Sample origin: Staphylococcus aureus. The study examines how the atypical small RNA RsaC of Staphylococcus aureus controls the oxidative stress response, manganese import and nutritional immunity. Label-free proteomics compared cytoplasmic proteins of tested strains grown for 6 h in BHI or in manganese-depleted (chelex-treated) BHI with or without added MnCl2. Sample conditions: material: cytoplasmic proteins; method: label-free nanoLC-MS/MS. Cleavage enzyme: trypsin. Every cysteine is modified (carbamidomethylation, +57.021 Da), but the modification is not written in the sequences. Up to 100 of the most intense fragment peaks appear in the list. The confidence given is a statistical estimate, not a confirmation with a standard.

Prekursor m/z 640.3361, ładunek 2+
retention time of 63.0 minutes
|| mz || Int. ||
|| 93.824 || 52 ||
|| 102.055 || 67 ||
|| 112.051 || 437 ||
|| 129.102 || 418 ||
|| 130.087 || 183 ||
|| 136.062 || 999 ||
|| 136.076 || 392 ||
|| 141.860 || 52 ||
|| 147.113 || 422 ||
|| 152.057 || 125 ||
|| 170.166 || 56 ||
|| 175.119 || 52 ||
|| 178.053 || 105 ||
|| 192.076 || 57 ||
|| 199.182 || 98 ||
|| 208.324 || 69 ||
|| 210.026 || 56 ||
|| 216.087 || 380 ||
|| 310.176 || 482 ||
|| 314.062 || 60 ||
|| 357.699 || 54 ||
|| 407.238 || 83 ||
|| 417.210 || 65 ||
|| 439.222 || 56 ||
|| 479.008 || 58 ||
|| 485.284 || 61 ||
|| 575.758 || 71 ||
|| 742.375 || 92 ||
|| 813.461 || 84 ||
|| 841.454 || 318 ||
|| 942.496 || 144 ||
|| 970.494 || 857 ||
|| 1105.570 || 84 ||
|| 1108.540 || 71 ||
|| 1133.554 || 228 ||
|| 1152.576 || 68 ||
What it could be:
1. SQLREAGVEYK (confidence 99%)
Modifications: none | Molecular formula: C55H90N16O19 | Calculated monoisotopic mass: 1278.6568 Da | Intensity explained: 56% | Bonds covered: 5 of 10 | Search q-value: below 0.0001 | Neutral mass: 1278.658 Da | Residues the ladder does not order: S1-R4, E5-G7
Assigned peaks: b9 (970.49) | y2 (310.18) | y1 (147.11) | y1-H2O (129.10) | imm. Y (136.08) | b8 (841.45) | b10 (1133.55) | y1-NH3 (130.09) | a9 (942.50) | b7 (742.38) | a8 (813.46) | a10 (1105.57) | imm. E (102.06) | b4 (485.28) | y3 (439.22)